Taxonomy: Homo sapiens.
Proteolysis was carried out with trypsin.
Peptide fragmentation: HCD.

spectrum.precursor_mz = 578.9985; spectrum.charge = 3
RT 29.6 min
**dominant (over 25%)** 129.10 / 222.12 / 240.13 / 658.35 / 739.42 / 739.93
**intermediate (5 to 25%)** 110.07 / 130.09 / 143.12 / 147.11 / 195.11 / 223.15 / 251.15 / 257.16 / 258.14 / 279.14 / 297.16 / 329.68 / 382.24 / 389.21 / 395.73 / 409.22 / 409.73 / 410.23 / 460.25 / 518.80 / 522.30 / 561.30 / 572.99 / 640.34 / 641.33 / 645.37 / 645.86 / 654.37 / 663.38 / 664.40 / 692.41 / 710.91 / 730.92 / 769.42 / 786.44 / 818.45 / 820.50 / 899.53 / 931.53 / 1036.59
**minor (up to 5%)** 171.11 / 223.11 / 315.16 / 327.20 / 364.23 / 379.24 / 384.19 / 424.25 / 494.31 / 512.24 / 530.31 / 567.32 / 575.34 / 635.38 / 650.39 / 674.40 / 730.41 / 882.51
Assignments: 147.11 -> y1, 389.21 -> y3, 195.11 -> y3²⁺, 460.25 -> y4, 561.30 -> y5, 658.35 -> y6, 329.68 -> y6²⁺, 786.44 -> y7, 899.53 -> y8, 1036.59 -> y9, 518.80 -> y9²⁺, 575.34 -> y10²⁺, 654.37 -> y12²⁺, 710.91 -> y13²⁺, 739.42 -> y14²⁺, 258.14 -> b2, 315.16 -> b3, 730.92 -> b14²⁺, 129.10 -> y1-H2O, 130.09 -> y1-NH3, 257.16 -> y2-H2O, 640.34 -> y6-H2O, 641.33 -> y6-NH3, 769.42 -> y7-NH3, 882.51 -> y8-NH3, 645.37 -> y12-H2O²⁺, 645.86 -> y12-NH3²⁺, 730.41 -> y14-H2O²⁺, 240.13 -> b2-H2O, 297.16 -> b3-H2O, 410.23 -> b4-H2O, 818.45 -> b8-H2O, 409.73 -> b8-H2O²⁺, 931.53 -> b9-H2O, 530.31 -> b10-H2O²⁺, 572.99 -> parent-H2O³⁺, 143.12 -> int. GI-CO, 171.11 -> int. GI, 223.15 -> int. LH-CO, 251.15 -> int. LH, 327.20 -> int. KPT, 364.23 -> int. LHL, 379.24 -> int. HLK, 384.19 -> int. PTAN, 409.22 -> int. GTLH, 512.24 -> int. PTANQ, 110.07 -> imm. H, 739.93 -> y14²⁺ M+1
Interpretation: EKGIGTLHLKPTANQK
ID confidence: 0.99
Modifications: none
Chemical formula: C76H131N23O23
Monoisotopic mass: 1733.9788 Da
Explained intensity: 82%
Bond coverage: 13 of 15
Organism: Homo sapiens
Order not fixed by the main ion series: E1-K2, G5-T6